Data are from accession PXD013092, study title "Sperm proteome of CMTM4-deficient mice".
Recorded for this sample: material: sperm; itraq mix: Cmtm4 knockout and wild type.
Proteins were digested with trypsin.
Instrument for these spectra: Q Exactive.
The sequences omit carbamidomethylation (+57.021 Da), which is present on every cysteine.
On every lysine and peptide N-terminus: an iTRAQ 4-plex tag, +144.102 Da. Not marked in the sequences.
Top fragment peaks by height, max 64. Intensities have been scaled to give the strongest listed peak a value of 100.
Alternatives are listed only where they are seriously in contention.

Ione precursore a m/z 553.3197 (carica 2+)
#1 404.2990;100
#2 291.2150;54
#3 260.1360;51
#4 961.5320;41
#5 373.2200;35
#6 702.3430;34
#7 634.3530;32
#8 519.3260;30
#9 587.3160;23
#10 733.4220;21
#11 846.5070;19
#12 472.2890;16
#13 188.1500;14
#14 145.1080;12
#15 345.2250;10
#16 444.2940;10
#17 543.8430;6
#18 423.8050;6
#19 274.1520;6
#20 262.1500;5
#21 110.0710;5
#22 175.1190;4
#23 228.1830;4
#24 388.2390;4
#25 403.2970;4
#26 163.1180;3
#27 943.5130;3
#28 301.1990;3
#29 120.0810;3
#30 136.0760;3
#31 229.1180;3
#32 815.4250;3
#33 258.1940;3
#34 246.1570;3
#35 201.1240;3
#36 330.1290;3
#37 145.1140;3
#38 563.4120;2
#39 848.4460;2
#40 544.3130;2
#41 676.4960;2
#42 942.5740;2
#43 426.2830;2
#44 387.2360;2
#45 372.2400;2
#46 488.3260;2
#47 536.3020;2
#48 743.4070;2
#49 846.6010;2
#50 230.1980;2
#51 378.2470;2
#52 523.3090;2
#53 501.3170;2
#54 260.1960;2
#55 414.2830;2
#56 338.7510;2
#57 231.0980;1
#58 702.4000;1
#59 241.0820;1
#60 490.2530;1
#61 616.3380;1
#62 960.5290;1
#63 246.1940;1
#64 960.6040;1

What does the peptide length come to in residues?
Residue count: 7.

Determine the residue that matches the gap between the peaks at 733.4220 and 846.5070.
A gap of 113.0850 fits leucine or isoleucine (L/I), residue mass 113.0841.

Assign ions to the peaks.
404.2990  y2+
291.2150  y1+
260.1360  b1+
373.2200  b2+
702.3430  b5+
634.3530  y4+
519.3260  y3+
587.3160  b4+
733.4220  y5+
846.5070  y6+
472.2890  b3+
145.1080  cleaved tag
345.2250  a2+
444.2940  a3+
229.1180  DL internal
815.4250  b6+
201.1240  DL-CO internal
330.1290  VDD internal
544.3130  p-H2O++
501.3170  y3-H2O+
616.3380  y4-H2O+

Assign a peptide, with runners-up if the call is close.
DLVDDLK, almost certain

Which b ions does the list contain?
b1, b2, b3, b4, b5 and b6.